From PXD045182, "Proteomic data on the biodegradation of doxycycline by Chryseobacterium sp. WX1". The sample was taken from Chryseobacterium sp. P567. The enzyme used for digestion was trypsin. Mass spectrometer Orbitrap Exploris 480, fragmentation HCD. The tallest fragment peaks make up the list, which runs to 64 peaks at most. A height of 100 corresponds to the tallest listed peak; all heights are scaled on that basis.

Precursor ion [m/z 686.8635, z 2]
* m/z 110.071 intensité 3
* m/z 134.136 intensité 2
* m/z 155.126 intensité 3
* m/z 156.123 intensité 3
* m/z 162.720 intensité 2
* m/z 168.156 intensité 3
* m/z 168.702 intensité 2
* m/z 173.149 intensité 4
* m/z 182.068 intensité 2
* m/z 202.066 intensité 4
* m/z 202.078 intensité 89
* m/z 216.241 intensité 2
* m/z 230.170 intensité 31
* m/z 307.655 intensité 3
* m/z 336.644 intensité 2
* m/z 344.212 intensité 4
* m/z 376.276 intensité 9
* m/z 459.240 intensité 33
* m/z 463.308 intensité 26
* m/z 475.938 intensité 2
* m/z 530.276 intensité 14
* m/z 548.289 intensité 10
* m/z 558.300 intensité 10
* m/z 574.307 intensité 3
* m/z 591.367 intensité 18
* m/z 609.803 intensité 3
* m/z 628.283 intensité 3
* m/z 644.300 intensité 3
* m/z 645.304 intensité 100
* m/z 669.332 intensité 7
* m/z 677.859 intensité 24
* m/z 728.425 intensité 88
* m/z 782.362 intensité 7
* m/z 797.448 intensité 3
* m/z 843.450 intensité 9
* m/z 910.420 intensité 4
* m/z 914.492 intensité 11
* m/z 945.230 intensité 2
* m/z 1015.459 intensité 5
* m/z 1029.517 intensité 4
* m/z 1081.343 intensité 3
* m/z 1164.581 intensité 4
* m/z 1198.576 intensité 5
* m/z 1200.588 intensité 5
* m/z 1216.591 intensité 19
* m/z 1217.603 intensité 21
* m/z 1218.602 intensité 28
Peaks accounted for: 376.28 [y1 +K(tmt)]; 463.31 [y2 +S]; 591.37 [y3 +Q]; 728.43 [y4 +H]; 843.45 [y5 +N(deam)]; 914.49 [y6 +A]; 1029.52 [y7 +D]; 344.21 [b1 +(tmt)-N]; 459.24 [b2 +D]; 530.28 [b3 +A]; 645.30 [b4 +N(deam)]; 782.36 [b5 +H]; 910.42 [b6 +Q]; 628.28 [b4-17]; 677.86 [prec-18^2]; 110.07 [immonium H]; 230.17 [whole tag]
Top candidate: (tmt)-NDAN(deam)HQSK(tmt)
Confidence: confident, 99%
Alternative assignments: n/a
Modifications: a TMT 6/10/11-plex tag on the N-terminus, deamidation on N4 and a TMT 6/10/11-plex tag on K8 | Molecular formula: C51[13C]8H95N15[15N]2O20 | Error: -1.7 ppm | Bond coverage: 7 of 7 | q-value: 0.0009 | From protein: Pyridoxamine 5'-phosphate oxidase (EU348_03595, A0A411DJ08) | Position in protein: 165-172 | Precursor neutral mass: 1371.712 Da | Order not shown by the fragments: none